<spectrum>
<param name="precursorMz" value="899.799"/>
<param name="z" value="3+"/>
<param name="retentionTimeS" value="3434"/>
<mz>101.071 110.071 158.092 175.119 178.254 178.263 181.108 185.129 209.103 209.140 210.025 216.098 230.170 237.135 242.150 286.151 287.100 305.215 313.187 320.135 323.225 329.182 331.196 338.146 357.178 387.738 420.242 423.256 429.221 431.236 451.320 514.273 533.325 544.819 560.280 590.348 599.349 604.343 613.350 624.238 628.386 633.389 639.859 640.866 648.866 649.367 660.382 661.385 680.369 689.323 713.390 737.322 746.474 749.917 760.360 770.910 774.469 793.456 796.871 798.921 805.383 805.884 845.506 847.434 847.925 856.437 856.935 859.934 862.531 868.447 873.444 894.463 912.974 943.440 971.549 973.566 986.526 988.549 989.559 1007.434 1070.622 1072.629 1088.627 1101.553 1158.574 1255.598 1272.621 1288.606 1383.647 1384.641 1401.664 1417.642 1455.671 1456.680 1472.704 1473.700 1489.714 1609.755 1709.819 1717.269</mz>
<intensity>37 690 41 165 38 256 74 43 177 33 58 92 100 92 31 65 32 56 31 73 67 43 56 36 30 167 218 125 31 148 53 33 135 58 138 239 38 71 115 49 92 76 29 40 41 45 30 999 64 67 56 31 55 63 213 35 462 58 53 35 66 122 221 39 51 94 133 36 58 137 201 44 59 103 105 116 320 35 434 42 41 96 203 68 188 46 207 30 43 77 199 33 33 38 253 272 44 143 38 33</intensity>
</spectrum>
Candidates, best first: unidentified
Measured neutral mass: 2696.375 Da

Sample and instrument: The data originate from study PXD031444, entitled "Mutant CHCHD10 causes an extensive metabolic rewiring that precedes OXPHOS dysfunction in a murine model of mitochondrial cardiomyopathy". In terms of species, the sample is from Mus musculus. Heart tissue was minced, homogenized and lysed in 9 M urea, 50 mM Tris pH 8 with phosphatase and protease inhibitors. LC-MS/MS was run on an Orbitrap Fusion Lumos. Recorded for this sample: material: heart. Proteins were proteolysed with trypsin. The instrument in this experiment was Orbitrap Fusion Lumos; ions were fragmented by HCD.